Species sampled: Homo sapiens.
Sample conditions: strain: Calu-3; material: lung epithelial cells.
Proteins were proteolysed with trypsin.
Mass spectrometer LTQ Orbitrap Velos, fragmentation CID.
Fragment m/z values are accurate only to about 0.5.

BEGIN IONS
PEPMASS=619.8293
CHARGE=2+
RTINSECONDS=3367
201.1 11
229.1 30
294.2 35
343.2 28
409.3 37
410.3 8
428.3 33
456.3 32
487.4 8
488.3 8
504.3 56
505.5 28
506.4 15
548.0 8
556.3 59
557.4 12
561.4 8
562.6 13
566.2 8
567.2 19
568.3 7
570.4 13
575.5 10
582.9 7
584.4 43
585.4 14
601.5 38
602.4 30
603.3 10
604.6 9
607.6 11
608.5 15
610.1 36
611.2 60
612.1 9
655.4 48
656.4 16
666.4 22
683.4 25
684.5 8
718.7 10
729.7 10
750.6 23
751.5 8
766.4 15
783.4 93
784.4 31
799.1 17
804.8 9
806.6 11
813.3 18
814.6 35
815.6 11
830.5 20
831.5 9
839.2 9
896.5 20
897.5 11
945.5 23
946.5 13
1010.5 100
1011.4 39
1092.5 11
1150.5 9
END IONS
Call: VENIQVFDFK - very strong, 99%
PTMs: none
Calculated mass: 1237.6343 Da
Explained intensity: 64%
Peaks accounted for:
a2	201.1
b2	229.1
y2	294.2
b3	343.2
y3	409.3
y3 iso1	410.3
a4	428.3
b4	456.3
y4	556.3
y4 iso1	557.4
y9++	570.4
b5	584.4
b5 iso1	585.4
prec-H2O++	611.2
y5	655.4
y5 iso1	656.4
b6-NH3	666.4
b6	683.4
b6 iso1	684.5
y6-NH3	766.4
y6	783.4
y6 iso1	784.4
b7	830.5
b7 iso1	831.5
y7	896.5
y7 iso1	897.5
b8	945.5
b8 iso1	946.5
y8	1010.5
y8 iso1	1011.4
b9	1092.5